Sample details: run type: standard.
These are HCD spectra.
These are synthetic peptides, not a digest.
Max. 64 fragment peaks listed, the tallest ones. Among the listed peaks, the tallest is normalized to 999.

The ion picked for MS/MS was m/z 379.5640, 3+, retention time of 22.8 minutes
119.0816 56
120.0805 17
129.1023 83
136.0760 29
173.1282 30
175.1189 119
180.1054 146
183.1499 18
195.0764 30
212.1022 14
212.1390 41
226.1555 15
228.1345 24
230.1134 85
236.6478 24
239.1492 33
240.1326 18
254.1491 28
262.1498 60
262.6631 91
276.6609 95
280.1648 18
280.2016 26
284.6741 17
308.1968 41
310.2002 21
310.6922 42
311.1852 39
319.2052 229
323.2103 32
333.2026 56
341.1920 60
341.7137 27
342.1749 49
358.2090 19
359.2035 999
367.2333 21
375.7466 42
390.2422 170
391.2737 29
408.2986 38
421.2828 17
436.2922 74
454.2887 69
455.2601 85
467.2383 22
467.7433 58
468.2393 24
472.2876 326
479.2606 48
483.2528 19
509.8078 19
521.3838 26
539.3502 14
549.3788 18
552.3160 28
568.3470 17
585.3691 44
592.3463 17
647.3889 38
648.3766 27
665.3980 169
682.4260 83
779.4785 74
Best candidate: TQKPPILPSR
Estimated confidence: almost certain
Formula: C51H89N15O14 | Mass error: -1.0 ppm | Bond coverage: 8 of 9
What each peak is:
- 175.1189: y1
- 180.1054: y3++
- 212.1022: b2-H2O
- 226.1555: internal KP
- 228.1345: b4++
- 230.1134: b2
- 236.6478: y4++
- 262.1498: y2
- 276.6609: b5++
- 284.6741: y5-NH3++
- 308.1968: internal PPI
- 323.2103: internal KPP
- 333.2026: b6++
- 341.1920: y3-H2O
- 341.7137: y6++
- 342.1749: y3-NH3
- 358.2090: b3
- 359.2035: y3
- 390.2422: y7++
- 421.2828: internal PPIL
- 436.2922: internal KPPI
- 454.2887: y8++
- 455.2601: b4
- 472.2876: y4
- 509.8078: y9-NH3++
- 552.3160: b5
- 568.3470: y5-NH3
- 585.3691: y5
- 647.3889: b6-H2O
- 648.3766: b6-NH3
- 665.3980: b6
- 682.4260: y6
- 779.4785: y7